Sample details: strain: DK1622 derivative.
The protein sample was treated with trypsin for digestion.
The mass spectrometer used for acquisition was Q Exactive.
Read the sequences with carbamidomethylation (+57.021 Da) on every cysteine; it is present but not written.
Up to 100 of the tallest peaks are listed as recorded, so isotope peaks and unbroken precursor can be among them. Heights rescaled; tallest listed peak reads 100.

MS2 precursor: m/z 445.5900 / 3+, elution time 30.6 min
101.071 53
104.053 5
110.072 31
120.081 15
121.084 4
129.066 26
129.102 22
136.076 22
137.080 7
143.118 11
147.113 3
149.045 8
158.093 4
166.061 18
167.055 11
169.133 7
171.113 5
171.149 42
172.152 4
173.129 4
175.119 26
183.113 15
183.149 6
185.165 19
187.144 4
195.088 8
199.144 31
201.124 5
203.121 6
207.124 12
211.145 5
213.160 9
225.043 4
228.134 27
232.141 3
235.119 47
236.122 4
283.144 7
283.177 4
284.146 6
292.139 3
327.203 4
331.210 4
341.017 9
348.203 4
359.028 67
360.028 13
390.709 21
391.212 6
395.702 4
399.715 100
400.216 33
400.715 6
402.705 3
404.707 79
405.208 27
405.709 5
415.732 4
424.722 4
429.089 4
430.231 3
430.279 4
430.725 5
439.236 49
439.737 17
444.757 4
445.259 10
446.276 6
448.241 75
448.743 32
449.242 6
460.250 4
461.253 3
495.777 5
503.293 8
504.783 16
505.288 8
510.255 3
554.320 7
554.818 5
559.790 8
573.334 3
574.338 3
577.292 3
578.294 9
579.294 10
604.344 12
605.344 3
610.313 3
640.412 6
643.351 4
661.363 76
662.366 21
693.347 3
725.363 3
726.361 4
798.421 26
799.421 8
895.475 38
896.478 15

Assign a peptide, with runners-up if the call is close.
#1 GAVVLPHGTGATVR - 99%

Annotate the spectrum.
175.119	y_1
503.293	y_5
604.344	y_6
661.363	y_7
798.421	y_8
399.715	y_8^2
895.475	y_9
448.241	y_9^2
504.783	y_10^2
554.320	y_11^2
129.066	b_2
228.134	b_3
327.203	b_4
158.093	y_1-17
643.351	y_7-18
390.709	y_8-18^2
439.236	y_9-18^2
495.777	y_10-18^2
101.071	a_2
143.118	int AV-28
171.113	int AV
171.149	int VV-28
173.129	int TV-28
183.113	int TV-18
183.149	int LP-28
185.165	int VL-28
195.088	int HG
199.144	int VV
201.124	int TV
207.124	int PH-28
211.145	int LP
213.160	int VL
235.119	int PH
292.139	int PHG
348.203	int LPH
110.072	imm. H
172.152	int VV-28 M+1
236.122	int PH M+1
391.212	y_8-18^2 M+1
400.216	y_8^2 M+1
400.715	y_8^2 M+2
439.737	y_9-18^2 M+1
448.743	y_9^2 M+1
449.242	y_9^2 M+2
505.288	y_10^2 M+1
554.818	y_11^2 M+1
605.344	y_6 M+1
662.366	y_7 M+1
799.421	y_8 M+1
896.478	y_9 M+1

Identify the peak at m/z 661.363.
m/z 661.363 represents y_7, namely the last 7 residues (GTGATVR), charge 1+.

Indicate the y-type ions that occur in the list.
y1, y5, y6, y7, y8, y9, y10 and y11.

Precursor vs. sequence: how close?
With a calculated m/z of 445.5895, the error comes to +1.2 ppm.